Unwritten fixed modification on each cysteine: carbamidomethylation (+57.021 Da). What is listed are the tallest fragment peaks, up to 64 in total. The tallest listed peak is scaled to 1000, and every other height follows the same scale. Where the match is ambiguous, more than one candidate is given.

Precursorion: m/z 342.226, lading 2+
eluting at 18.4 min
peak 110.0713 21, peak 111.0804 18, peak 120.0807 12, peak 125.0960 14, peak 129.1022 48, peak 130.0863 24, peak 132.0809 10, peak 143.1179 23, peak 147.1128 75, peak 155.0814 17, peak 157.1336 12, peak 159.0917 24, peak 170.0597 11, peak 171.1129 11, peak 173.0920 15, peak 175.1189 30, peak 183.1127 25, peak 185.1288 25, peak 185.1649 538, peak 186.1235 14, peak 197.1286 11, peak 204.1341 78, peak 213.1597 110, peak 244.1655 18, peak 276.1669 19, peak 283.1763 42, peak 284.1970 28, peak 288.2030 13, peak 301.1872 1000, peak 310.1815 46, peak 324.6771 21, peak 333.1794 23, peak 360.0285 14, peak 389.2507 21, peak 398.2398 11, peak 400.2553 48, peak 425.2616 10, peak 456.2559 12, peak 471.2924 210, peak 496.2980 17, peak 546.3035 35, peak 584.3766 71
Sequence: VIAVPGK
Estimated probability: 99%
Modified residues: none
Molecular formula: C32H58N8O8
Explained intensity: 84%
Bond coverage: 6 of 6
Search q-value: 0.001
Neutral mass: 682.437 Da
Order taken from the database: none
Interpreted peaks:
129.1022 y1-H2O
130.0863 y1-NH3
143.1179 AV-CO internal
147.1128 y1
155.0814 PG internal
157.1336 IA-CO internal
171.1129 AV internal
185.1288 IA internal
185.1649 a2
186.1235 y2-H2O
197.1286 VP internal
204.1341 y2
213.1597 b2
283.1763 y3-H2O
284.1970 b3
301.1872 y3
400.2553 y4
471.2924 y5
584.3766 y6

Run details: Proteins were cut into peptides with trypsin. Spectra were recorded on Orbitrap Exploris 480 using HCD fragmentation.